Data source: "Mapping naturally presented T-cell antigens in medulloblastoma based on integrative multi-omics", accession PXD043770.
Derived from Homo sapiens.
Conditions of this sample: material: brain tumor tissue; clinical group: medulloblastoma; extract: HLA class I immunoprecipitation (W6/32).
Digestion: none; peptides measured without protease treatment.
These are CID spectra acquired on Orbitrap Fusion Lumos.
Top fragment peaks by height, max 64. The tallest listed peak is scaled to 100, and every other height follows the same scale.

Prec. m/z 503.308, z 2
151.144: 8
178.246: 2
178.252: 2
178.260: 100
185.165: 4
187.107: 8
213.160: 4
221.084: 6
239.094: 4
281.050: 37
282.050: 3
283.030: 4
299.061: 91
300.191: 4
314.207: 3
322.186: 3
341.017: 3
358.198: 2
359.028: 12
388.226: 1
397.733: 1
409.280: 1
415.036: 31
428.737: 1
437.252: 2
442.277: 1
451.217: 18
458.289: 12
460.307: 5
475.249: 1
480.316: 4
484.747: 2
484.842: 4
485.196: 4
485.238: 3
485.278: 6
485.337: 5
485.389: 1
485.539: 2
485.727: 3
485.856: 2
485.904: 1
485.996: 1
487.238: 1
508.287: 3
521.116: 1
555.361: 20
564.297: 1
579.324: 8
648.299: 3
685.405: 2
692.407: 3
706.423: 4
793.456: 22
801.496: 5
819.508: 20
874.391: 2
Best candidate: LVTLAAHLPA
Estimated confidence: near certain
Formula: C47H80N12O12
Calculated monoisotopic mass: 1004.6019 Da
Bonds covered: 7 of 9
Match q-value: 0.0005
Protein match: Hemoglobin subunit alpha (HBA1, P69905)
Taxon: Homo sapiens
Neutral mass: 1004.601 Da
Residues the ladder does not order: L1-V2, P9-A10
Peak annotations:
151.144: 8 none
178.246: 2 none
178.252: 2 none
178.260: 100 none
185.165: 4 a2
187.107: 8 y2
213.160: 4 b2
221.084: 6 none
239.094: 4 none
281.050: 37 none
282.050: 3 none
283.030: 4 none
299.061: 91 none
300.191: 4 y3
314.207: 3 b3
322.186: 3 none
341.017: 3 none
358.198: 2 none
359.028: 12 none
388.226: 1 y8-H2O^2+
397.733: 1 none
409.280: 1 b4-H2O
415.036: 31 none
428.737: 1 none
437.252: 2 y4
442.277: 1 none
451.217: 18 none
458.289: 12 none
460.307: 5 none
475.249: 1 none
480.316: 4 b5-H2O
484.747: 2 none
484.842: 4 none
485.196: 4 none
485.238: 3 none
485.278: 6 none
485.337: 5 none
485.389: 1 none
485.539: 2 none
485.727: 3 none
485.856: 2 none
485.904: 1 none
485.996: 1 none
487.238: 1 none
508.287: 3 y5
521.116: 1 none
555.361: 20 none
564.297: 1 none
579.324: 8 y6
648.299: 3 none
685.405: 2 none
692.407: 3 y7
706.423: 4 b7
793.456: 22 y8
801.496: 5 b8-H2O
819.508: 20 b8
874.391: 2 none
Likely co-fragmented peptide: AIYGNEPEI (2+, m/z 503.25): y3 358.198, y4 487.238, b6 648.299, b8 874.391